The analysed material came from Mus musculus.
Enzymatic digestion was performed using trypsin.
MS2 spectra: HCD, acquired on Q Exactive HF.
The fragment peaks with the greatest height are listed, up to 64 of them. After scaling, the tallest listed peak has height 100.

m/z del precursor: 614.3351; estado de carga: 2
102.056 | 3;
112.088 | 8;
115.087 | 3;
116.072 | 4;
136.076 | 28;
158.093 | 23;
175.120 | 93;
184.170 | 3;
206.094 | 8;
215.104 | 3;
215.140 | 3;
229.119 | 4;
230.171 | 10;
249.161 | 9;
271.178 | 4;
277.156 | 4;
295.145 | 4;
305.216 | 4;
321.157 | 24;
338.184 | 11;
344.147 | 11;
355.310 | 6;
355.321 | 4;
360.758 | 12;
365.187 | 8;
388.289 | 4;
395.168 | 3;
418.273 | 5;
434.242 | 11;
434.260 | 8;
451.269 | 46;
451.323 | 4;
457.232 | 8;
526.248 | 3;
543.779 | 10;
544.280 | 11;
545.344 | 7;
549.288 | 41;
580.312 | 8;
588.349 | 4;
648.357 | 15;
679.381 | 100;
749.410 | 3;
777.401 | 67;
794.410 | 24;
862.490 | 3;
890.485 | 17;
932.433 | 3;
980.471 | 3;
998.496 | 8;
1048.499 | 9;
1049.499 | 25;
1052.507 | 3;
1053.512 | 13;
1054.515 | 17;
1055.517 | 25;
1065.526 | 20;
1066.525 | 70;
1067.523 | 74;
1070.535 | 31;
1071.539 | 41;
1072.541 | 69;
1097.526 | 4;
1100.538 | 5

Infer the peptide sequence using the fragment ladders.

Precursor: m/z 614.3351; charge: 2+; neutral mass: 1226.656 Da.

We read the y series from the C-terminus, starting from water plus a proton (19.018):
y1 175.120: +156.102 = R
y2 338.184: +163.064 = Y
y3 451.269: +113.085 = L/I
y4 580.312: +129.043 = E
y5 679.381: +99.069 = V
y6 794.410: +115.029 = D
Gap from the last y ion to MH+: 433.25 = E with the terminal +304.21

The b ions, taken from the N-terminus, build up from a proton (1.007):
b1 434.260: +433.253 = E with the terminal +304.21
b2 549.288: +115.028 = D
b3 648.357: +99.069 = V
b4 777.401: +129.044 = E
b5 890.485: +113.084 = L/I
From the last b ion up to MH+ less water: 319.17 = tentatively R + Y, order unknown

The spectrum is assigned to [+304.2071]-EDVELYR, calculated mass 1226.647 Da. The masses do not tell L from I, so that choice is not read from the ladders.

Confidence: 0.99
Peaks accounted for:
175.12	y1 +R
338.18	y2 +Y
451.27	y3 +L
580.31	y4 +E
679.38	y5 +V
794.41	y6 +D
434.26	b1 +[+304.2071]-E
549.29	b2 +D
648.36	b3 +V
777.40	b4 +E
890.49	b5 +L
158.09	y1-NH3
321.16	y2-NH3
434.24	y3-NH3
749.41	a4
862.49	a5
215.10	internal-DV
229.12	internal-VE
249.16	internal-LY-CO
277.16	internal-LY
344.15	internal-DVE
457.23	internal-DVEL
102.06	imm. E
112.09	imm. R-NH3
136.08	imm. Y
305.22	cleaved tag